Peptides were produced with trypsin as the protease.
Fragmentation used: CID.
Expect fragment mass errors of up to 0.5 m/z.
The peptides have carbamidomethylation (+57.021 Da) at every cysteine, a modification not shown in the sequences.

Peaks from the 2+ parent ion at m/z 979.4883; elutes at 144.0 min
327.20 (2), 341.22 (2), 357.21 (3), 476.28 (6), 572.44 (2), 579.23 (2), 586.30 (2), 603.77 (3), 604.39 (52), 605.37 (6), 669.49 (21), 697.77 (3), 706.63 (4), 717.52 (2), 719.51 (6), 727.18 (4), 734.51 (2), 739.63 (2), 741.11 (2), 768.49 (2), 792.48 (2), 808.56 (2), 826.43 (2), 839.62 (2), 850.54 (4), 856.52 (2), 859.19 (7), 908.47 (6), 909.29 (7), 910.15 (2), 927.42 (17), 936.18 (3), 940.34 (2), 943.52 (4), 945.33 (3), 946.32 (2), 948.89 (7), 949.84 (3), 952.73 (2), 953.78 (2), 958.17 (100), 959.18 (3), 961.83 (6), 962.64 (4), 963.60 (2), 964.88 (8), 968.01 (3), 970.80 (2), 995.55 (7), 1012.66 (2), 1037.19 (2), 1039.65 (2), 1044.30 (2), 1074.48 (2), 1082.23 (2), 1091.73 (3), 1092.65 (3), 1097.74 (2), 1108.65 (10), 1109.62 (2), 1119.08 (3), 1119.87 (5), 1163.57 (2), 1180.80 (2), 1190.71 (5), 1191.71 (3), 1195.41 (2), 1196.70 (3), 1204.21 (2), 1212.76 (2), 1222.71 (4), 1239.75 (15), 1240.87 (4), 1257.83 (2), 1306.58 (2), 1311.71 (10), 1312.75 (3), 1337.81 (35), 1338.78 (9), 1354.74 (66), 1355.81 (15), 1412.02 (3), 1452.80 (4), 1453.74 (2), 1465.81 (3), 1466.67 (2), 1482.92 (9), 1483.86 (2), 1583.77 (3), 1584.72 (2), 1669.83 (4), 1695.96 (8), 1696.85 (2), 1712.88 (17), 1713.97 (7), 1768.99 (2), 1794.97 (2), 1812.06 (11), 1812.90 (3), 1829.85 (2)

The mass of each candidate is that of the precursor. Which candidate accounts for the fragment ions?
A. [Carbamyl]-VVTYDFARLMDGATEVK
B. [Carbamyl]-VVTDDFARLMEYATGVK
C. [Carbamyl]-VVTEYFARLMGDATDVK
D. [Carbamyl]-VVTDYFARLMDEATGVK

A

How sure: probable, 90%
Assignments: 1354.74 is b11 | 604.39 is y6 | 1337.81 is y12 | 669.49 is y12^2+ | 1712.88 is b15 | 1239.75 is b10 | 1355.81 is b11 iso1 | 1812.06 is b16 | 1108.65 is b9 | 1482.92 is b13 | 1338.78 is y12 iso1 | 1713.97 is b15 iso1 | 995.55 is b8 | 859.19 is y15^2+ | 476.28 is y4 | 719.51 is y7 | 605.37 is y6 iso1 | 1190.71 is y11 | 1240.87 is b10 iso1 | 1222.71 is b10-NH3 | 1452.80 is y13 | 850.54 is y8 | 1465.81 is b13-NH3 | 1583.77 is b14 | 1191.71 is y11 iso1 | 1812.90 is b16 iso1 | 1091.73 is b9-NH3 | 357.21 is y3-H2O | 1483.86 is b13 iso1 | 1794.97 is b16-NH3 | 1453.74 is y13 iso1 | 1466.67 is b13-NH3 iso1 | 1584.72 is b14 iso1 | 768.49 is b6 | 1109.62 is b9 iso1